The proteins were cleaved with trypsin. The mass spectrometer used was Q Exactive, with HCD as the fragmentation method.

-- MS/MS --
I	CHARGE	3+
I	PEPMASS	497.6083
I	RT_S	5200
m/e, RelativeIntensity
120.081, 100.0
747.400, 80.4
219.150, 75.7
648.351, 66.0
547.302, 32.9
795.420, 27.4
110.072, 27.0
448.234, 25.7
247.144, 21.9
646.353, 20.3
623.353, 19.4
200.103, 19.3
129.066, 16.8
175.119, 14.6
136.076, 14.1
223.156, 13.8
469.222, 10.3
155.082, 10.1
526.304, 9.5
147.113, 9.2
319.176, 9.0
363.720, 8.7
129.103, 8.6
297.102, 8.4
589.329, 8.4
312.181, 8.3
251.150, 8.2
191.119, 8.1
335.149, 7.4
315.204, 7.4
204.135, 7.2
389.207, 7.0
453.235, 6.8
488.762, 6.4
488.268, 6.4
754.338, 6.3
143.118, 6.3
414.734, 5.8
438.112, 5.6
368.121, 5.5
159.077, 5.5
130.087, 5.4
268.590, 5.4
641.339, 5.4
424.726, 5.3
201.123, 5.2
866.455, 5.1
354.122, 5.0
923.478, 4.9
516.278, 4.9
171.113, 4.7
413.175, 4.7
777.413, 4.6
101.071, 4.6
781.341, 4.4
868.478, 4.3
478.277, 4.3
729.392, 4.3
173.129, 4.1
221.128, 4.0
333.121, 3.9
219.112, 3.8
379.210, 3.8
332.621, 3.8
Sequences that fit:
#1 VAIH[Carbamidomethyl]YINPPNPAK 35%
Interpreted peaks: 110.07 [imm(H)] | 623.35 [y6+] | 136.08 [imm(Y)] | 526.30 [y5+] | 147.11 [y1+] | 129.10 [y1-H2O+] | 312.18 [y6++] | 315.20 [y3+] | 143.12 [a2+] | 130.09 [y1-NH3+] | 641.34 [b5+] | 201.12 [y2-NH3+] | 171.11 [b2+] | 868.48 [b7+] | 478.28 [b4+]